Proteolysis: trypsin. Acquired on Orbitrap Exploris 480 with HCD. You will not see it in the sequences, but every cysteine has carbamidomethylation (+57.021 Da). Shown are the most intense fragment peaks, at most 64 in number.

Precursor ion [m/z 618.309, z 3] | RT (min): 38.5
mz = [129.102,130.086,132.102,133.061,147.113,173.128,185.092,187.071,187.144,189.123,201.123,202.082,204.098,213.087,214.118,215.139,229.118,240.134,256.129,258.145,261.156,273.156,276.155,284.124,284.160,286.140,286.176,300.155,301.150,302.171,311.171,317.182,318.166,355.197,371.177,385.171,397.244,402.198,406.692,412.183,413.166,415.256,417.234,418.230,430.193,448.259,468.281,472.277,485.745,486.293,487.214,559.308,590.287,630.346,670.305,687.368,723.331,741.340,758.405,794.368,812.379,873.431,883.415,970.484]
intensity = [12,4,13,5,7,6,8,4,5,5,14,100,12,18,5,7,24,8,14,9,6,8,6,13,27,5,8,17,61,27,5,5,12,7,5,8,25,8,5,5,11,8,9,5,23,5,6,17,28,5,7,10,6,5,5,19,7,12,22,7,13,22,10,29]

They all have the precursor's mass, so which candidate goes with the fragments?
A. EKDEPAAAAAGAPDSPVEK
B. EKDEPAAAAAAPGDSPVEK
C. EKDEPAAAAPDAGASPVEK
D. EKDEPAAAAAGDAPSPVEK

C fits best.

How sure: 90%
Interpreted peaks: y10 970.484, y10++ 485.745, internal SPV 284.160, y9 873.431, y8 758.405, y7 687.368, y4 472.277, internal ASP 256.129, internal APD 284.124, b8 812.379, y1-H2O 129.102, b7 741.340, internal DEPA 413.166, b9 883.415, y5 559.308, b2 258.145, b2-H2O 240.134, internal ASPV 355.197, y1 147.113, b7-H2O 723.331, b8-H2O 794.368, y2 276.155, b8++ 406.692, y6 630.346, b7++ 371.177, internal PDAGA 412.183, internal PAAA 311.171, b6 670.305, internal AAA 214.118, y1-NH3 130.086